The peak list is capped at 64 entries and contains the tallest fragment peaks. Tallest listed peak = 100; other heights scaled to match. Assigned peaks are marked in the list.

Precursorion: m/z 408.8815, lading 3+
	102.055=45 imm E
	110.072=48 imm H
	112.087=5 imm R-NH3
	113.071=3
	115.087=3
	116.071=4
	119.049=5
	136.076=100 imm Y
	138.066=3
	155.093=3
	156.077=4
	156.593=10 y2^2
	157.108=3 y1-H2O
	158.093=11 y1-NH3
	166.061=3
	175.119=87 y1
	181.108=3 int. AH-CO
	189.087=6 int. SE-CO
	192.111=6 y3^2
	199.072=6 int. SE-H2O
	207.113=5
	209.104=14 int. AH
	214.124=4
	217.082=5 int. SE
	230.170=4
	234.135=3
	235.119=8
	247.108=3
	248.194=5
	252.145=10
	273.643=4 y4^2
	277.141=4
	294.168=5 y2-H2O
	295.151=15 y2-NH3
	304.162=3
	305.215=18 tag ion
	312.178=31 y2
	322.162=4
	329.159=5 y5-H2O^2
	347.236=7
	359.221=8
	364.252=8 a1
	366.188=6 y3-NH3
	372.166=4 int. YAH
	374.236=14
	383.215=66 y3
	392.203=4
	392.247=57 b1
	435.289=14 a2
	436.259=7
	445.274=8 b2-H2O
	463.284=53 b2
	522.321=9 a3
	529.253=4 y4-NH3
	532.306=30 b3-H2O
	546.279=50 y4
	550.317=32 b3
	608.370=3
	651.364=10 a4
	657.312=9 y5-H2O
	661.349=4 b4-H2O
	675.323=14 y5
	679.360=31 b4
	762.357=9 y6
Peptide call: [+304.2071]-SASEYAHR, 99%
Chemical formula: C46[13C]7H82N14[15N]2O17; Precursor error: +0.6 ppm; Explained intensity: 87%; Cleavages seen: 7 of 7; Protein's organism: Homo sapiens; Residues whose order the peaks leave open: none

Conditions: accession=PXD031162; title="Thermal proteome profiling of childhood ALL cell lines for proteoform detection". The sample was obtained from Homo sapiens. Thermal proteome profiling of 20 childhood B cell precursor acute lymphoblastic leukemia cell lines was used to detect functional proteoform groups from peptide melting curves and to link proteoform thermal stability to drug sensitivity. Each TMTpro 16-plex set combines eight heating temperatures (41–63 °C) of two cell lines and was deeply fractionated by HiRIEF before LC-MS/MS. Sample conditions: material: cells; health: childhood B cell precursor acute lymphoblastic leukemia; extract: soluble protein after heat treatment; fraction: 55. Proteolysis: trypsin. Fragmentation by HCD; spectra measured on Q Exactive HF.